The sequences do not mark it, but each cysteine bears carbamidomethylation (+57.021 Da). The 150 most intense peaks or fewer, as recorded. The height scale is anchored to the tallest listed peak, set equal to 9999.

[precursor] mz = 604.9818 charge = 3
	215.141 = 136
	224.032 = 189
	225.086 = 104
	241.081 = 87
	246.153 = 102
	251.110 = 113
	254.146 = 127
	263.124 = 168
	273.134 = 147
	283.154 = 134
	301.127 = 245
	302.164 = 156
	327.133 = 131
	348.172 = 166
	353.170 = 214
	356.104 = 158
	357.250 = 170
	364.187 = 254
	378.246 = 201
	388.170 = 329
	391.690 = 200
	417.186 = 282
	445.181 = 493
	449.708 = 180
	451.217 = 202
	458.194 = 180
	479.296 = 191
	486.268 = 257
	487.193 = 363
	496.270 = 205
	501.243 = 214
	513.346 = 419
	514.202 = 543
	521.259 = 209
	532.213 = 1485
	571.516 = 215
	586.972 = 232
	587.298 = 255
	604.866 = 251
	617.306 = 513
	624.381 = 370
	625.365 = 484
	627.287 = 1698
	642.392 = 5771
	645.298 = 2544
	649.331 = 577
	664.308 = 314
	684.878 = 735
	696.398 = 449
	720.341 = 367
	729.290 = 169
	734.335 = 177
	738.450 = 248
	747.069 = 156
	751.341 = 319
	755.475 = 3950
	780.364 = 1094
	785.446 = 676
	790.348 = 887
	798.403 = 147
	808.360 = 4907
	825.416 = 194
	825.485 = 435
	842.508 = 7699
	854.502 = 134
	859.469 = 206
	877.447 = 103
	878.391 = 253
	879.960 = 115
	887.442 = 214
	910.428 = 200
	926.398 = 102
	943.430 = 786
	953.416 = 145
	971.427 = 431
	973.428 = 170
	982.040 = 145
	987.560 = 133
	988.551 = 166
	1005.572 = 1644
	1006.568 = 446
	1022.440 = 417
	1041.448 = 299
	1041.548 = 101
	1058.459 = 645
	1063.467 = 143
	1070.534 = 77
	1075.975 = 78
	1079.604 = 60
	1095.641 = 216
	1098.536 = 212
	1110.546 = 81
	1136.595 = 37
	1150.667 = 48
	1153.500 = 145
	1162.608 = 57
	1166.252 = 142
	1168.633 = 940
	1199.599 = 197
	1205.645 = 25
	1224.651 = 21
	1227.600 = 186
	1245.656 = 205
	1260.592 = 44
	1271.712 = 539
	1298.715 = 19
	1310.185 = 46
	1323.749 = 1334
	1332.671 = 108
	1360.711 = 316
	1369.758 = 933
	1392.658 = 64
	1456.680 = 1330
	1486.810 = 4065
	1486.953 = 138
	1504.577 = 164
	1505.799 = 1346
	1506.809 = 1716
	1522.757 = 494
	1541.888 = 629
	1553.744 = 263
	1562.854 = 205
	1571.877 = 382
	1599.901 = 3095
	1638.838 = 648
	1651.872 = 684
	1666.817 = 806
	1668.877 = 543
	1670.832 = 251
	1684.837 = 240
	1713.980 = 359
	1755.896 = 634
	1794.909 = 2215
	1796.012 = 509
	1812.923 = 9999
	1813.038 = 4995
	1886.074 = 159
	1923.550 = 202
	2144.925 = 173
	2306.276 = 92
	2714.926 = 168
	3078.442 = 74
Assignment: GSYHSLYYSIERPLK
Estimated confidence: near certain
Modifications: none
Monoisotopic mass: 1811.9206 Da
Precursor mass error: +1.6 ppm
Matched intensity: 62%
Bond coverage: 14 of 14
Protein match: Very-long-chain (3R)-3-hydroxyacyl-CoA dehydratase 2 (Hacd2, Q9D3B1)
Position in protein: 68-82
Species: Mus musculus
Fragment assignments: 273.134 is int(YH-CO), 301.127 is int(YH), 327.133 is int(YY), 357.250 is y3, 364.187 is int(SLY), 378.246 is y6(2+), 417.186 is a4, 445.181 is b4, 486.268 is int(SIER), 501.243 is int(YHSL), 513.346 is y4, 514.202 is b5-H2O, 532.213 is b5, 617.306 is a6, 624.381 is y5-H2O, 625.365 is y5-NH3, 627.287 is b6-H2O, 642.392 is y5, 645.298 is b6, 684.878 is y11(2+), 720.341 is b12-NH3(2+), 738.450 is y6-NH3, 755.475 is y6, 780.364 is a7, 790.348 is b7-H2O, 808.360 is b7, 825.485 is y7-NH3, 842.508 is y7, 943.430 is a8, 953.416 is b8-H2O, 971.427 is b8, 987.560 is y8-H2O, 988.551 is y8-NH3, 1005.572 is y8, 1006.568 is y8 13C, 1058.459 is b9, 1168.633 is y9, 1456.680 is b12, 1505.799 is y12, 1506.809 is y12 13C, 1553.744 is b13, 1666.817 is b14, 1668.877 is y13, 1755.896 is y14, 1812.923 is p

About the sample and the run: Species of origin: Mus musculus. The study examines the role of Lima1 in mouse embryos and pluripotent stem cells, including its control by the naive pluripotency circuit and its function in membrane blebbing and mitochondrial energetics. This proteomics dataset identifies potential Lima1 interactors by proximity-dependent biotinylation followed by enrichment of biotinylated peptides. The sample was digested using trypsin. Acquisition instrument: timsTOF Pro. The peak lists were processed by MaxQuant, which moves fragments of known charge to their 1+ m/z.